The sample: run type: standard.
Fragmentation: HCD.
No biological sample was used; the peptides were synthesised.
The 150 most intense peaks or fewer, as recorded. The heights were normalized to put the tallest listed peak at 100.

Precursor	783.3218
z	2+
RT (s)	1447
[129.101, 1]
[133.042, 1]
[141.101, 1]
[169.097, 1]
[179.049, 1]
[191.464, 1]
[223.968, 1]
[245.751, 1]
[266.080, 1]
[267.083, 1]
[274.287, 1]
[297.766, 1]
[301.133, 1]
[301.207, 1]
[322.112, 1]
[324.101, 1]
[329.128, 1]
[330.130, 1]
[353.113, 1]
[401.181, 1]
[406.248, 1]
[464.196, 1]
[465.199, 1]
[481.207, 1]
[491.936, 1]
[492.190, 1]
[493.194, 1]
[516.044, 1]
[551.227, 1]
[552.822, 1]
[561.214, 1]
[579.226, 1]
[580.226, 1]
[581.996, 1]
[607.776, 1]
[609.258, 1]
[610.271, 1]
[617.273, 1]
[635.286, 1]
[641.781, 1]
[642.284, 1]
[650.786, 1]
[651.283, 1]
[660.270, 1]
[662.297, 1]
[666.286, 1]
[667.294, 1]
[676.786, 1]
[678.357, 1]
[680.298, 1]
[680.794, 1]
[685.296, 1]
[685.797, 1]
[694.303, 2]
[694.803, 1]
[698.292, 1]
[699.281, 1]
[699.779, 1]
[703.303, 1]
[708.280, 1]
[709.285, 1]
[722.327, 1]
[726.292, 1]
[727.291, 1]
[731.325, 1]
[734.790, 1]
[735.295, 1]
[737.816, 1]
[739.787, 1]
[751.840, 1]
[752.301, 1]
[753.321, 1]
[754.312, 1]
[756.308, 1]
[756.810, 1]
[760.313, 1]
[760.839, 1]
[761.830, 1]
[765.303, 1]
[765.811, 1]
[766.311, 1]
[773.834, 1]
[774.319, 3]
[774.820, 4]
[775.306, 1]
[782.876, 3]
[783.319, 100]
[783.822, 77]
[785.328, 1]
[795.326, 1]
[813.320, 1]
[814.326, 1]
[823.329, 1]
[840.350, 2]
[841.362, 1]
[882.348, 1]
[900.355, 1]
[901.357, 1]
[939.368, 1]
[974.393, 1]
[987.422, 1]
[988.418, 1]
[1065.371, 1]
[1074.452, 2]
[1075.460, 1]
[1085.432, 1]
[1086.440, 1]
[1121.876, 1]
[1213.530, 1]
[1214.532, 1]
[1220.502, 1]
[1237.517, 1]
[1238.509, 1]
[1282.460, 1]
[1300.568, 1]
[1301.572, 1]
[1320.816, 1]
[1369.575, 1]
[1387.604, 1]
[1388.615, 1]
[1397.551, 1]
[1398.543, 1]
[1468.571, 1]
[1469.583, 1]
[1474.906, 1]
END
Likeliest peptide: PAC[Carbamidomethyl]YSFSSGQKSSC[Carbamidomethyl]
Assignment confidence: confident
Molecular formula: C64H96N18O24S2
Monoisotopic mass: 1564.6286 Da
Error: +0.3 ppm
Observed mass: 1564.629 Da
Annotation: imm C(cam) 133.042, a2 141.101, b2 169.097, y1 179.049, y2 266.080, y2 iso1 267.083, a3 301.133, internal-C[Carbamidomethyl]Y 324.101, b3 329.128, b3 iso1 330.130, y3 353.113, a4 464.196, a4 iso1 465.199, y4 481.207, b4 492.190, b4 iso1 493.194, a5 551.227, b5-H2O 561.214, b5 579.226, b5 iso1 580.226, y5 609.258, b12-H2O^2 641.781, b12-H2O^2 iso1 642.284, b12^2 650.786, b12^2 iso1 651.283, y6 666.286, y6 iso1 667.294, b13-H2O^2 685.296, b13-H2O^2 iso1 685.797, b13^2 694.303, b13^2 iso1 694.803, a6 698.292, y12^2 699.281, y12^2 iso1 699.779, b6-H2O 708.280, b6-H2O iso1 709.285, b6 726.292, b6 iso1 727.291, y13^2 734.790, y13^2 iso1 735.295, y7 753.321, prec-H2O^2 774.319, prec-H2O^2 iso1 774.820, prec^2 783.319, prec^2 iso1 783.822, a7 785.328, b7 813.320, b7 iso1 814.326, y8-NH3 823.329, y8 840.350, b8-H2O 882.348, b8 900.355, b8 iso1 901.357, b9-H2O 939.368, y9 987.422, y9 iso1 988.418, y10 1074.452, y10 iso1 1075.460, b10 1085.432, b10 iso1 1086.440, b11 1213.530, b11 iso1 1214.532, y11-NH3 1220.502, y11 1237.517, b12 1300.568, b12 iso1 1301.572, b13-H2O 1369.575, b13 1387.604, b13 iso1 1388.615, y12 1397.551, y12 iso1 1398.543, y13 1468.571, y13 iso1 1469.583